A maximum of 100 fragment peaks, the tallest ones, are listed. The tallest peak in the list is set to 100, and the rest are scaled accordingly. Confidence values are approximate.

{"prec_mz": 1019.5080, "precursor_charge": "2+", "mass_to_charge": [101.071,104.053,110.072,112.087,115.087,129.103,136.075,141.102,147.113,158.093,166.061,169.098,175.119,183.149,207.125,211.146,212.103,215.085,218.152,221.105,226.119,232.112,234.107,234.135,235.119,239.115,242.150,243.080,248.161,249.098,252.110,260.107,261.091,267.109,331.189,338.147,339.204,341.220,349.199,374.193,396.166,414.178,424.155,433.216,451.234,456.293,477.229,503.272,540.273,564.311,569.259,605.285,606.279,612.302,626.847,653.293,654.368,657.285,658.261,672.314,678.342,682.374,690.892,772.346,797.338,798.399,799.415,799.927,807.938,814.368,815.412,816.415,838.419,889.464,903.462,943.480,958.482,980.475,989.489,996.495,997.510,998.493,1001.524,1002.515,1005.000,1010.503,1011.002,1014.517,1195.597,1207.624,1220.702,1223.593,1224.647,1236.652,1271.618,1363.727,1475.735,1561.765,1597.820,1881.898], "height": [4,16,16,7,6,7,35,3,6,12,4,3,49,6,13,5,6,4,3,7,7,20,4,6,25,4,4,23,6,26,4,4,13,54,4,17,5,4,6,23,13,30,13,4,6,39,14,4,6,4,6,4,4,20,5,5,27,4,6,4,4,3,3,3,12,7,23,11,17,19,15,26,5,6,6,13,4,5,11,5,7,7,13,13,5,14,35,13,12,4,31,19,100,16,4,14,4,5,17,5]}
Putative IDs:
* [Acetyl]-SMYPHRPIAGAPIQNMGR, high, 99%
Formula: C88H140N28O24S2
Precursor mass error: -1.1 ppm
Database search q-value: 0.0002
Observed mass: 2037.001 Da
Identified fragments: 175.12 [y1] | 477.23 [y4] | 605.29 [y5] | 815.41 [y7] | 943.48 [y9] | 1014.52 [y10] | 564.31 [y11++] | 1224.65 [y12] | 690.89 [y13++] | 807.94 [y15++] | 889.46 [y16++] | 261.09 [b2] | 424.16 [b3] | 658.26 [b5] | 814.37 [b6] | 1223.59 [b11] | 612.30 [b11++] | 1561.77 [b14] | 838.42 [b15++] | 158.09 [y1-NH3] | 798.40 [y7-NH3] | 1207.62 [y12-NH3] | 1363.73 [y13-NH3] | 682.37 [y13-NH3++] | 1597.82 [y15-NH3] | 799.42 [y15-NH3++] | 243.08 [b2-H2O] | 797.34 [b6-NH3] | 396.17 [a3] | 1010.50 [precursor-H2O++] | 1011.00 [precursor-NH3++] | 141.10 [int AP-CO] | 169.10 [int AP] | 183.15 [int PI-CO] | 207.13 [int PH-CO] | 211.15 [int PI] | 226.12 [int GAP] | 235.12 [int PH] | 242.15 [int IQ] | 339.20 [int PIQ] | 101.07 [immonium Q] | 104.05 [immonium M] | 110.07 [immonium H] | 112.09 [immonium R-NH3] | 136.08 [immonium Y]

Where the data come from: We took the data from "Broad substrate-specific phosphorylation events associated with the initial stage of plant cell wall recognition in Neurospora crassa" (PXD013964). The sample derives from Neurospora crassa. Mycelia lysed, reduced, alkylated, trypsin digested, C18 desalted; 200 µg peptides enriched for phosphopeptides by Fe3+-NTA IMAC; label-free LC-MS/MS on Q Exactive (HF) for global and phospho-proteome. Recorded for this sample: strain: FGSC 2489; genotype: wild type; medium: Vogel's salts, pre-grown on 2% sucrose; treatment: glucomannodextrins; dose: 2 mM; time: 2 minute. The digest was prepared with trypsin.